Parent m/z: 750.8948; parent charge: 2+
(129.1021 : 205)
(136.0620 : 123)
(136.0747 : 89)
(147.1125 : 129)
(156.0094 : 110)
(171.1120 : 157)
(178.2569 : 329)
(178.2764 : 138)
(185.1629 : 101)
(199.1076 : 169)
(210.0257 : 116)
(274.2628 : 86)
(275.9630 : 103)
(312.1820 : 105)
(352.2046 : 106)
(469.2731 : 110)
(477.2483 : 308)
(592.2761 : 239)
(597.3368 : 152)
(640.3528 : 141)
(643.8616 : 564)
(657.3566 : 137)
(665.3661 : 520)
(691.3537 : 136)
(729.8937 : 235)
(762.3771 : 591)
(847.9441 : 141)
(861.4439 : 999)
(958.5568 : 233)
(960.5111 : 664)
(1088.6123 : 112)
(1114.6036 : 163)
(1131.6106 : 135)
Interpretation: GNPTK(+43.01)VVAVDC(+57.02)GIK
Probability correct: 70%
Other contenders: (+43.01)-GNPTKVVAVDC(+57.02)GIK (prob. 20%)
Too few site-determining ions to place the modification firmly.
Protein match: Carbamoyl-phosphate synthase [ammonia], mitochondrial (Cps1, Q8C196); Measured neutral mass: 1499.775 Da
Ion assignments for the first candidate:
861.4439	y8
960.5111	y9
762.3771	y7
665.3661	y12²⁺
477.2483	y4
592.2761	y5
129.1021	y1-H2O
199.1076	internal PT
1114.6036	y10-NH3
171.1120	internal VA
640.3528	b6
691.3537	y6
1131.6106	y10
147.1125	y1
469.2731	internal PTK(+43.01)V

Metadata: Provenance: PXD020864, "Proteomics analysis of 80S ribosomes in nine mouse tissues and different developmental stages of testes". The sample was obtained from Mus musculus. Experimental condition: material: liver; time: adult; extract: 80S ribosome (monosome) proteins. Enzyme: trypsin. Fragmentation: HCD; instrument: Orbitrap Fusion Lumos.